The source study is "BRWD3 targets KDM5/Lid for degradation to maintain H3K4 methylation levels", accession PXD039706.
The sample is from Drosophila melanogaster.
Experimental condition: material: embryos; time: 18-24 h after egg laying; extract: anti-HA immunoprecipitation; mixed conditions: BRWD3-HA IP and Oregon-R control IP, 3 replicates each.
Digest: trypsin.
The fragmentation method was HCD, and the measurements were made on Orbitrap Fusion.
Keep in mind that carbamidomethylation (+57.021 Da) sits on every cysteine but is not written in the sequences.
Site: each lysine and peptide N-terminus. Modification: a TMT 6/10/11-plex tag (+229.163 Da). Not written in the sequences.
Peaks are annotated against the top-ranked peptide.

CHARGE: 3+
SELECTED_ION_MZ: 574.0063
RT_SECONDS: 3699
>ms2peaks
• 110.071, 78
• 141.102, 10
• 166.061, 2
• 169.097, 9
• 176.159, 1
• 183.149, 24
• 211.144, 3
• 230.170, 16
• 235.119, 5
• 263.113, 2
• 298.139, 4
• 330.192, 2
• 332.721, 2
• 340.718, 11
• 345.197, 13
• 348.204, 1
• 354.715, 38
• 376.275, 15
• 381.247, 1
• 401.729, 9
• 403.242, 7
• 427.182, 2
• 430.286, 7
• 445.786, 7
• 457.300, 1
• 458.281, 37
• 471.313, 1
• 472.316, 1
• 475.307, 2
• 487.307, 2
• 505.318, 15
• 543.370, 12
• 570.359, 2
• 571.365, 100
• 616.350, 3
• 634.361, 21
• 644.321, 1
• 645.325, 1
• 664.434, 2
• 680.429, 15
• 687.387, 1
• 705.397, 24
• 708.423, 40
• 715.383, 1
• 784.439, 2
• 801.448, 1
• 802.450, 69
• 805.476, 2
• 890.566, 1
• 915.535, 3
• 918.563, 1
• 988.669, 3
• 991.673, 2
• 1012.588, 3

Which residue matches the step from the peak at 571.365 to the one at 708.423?
Between the peaks lies a gap of 137.058, matching histidine (H), for which the residue mass is 137.059.

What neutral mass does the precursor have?
A neutral mass of 1718.997 Da follows from (m/z − 1.00728) × 3.

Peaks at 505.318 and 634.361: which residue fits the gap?
gap=129.043; residue=glutamate (E); residue mass=129.043

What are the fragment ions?
mz,ion
376.275,y1
505.318,y2
634.361,y3
705.397,y4
802.450,y5
401.729,y5²⁺
915.535,y6
1012.588,y7
345.197,b1
458.281,b2
571.365,b3
708.423,b4
354.715,b4²⁺
805.476,b5
403.242,b5²⁺
918.563,b6
487.307,y2-H2O
616.350,y3-H2O
687.387,y4-H2O
784.439,y5-H2O
430.286,a2
543.370,a3
680.429,a4
890.566,a6
141.102,internal PA-CO
169.097,internal PA
183.149,internal PL-CO
211.144,internal PL
235.119,internal HP
298.139,internal PAE
348.204,internal LHP
427.182,internal PAEE
110.071,immonium H
230.170,intact tag

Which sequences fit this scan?
DLLHPLPAEEK (prob. 99%)

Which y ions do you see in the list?
y1, y2, y3, y4, y5, y6 and y7.